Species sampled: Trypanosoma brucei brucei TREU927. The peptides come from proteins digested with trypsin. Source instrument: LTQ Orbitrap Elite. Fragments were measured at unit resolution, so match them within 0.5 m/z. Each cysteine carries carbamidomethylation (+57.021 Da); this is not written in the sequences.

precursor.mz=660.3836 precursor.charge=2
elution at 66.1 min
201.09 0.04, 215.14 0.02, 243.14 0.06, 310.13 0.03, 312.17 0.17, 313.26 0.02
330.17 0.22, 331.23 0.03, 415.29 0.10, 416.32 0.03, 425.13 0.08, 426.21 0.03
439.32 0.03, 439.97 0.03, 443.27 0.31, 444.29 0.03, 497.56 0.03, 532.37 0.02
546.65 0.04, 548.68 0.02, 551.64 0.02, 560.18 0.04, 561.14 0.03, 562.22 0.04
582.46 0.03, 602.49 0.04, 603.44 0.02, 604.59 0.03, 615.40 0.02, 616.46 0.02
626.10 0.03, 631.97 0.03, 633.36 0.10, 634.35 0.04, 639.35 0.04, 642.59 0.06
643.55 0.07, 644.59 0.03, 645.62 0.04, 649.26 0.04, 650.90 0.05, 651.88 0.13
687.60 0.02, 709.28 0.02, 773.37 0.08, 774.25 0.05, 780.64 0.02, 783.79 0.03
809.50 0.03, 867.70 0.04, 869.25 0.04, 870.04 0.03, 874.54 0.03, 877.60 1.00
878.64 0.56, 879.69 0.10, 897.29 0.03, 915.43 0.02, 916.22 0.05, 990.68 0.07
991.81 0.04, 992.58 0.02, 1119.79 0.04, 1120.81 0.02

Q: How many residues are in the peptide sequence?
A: The peptide is 11 residues long.

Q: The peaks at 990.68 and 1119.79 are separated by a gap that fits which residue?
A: The gap comes to 129.11. The residue that fits is glutamate (E), residue mass 129.04.

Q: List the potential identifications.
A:
* LSELPFPLLYK (prob. 0.99)

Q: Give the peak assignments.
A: 877.60 is y7, 878.64 is y7 M+1, 443.27 is b4, 330.17 is b3, 312.17 is b3-H2O, 633.36 is y5, 415.29 is a4, 425.13 is b4-H2O, 990.68 is y8, 201.09 is b2, 991.81 is y8 M+1, 1119.79 is y9, 634.35 is y5 M+1, 310.13 is y2, 444.29 is b4 M+1, 426.21 is b4-H2O M+1, 616.46 is y5-NH3, 1120.81 is y9 M+1

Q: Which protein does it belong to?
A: REH2 DRSM domain-containing protein (Tb11.0320, Q4FKH6), residues 228 to 238 (not unique: other genes encoding it, 1).

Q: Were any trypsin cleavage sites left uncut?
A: None were missed.

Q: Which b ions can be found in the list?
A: b2, b3 and b4.

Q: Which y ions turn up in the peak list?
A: y2, y5, y7, y8 and y9.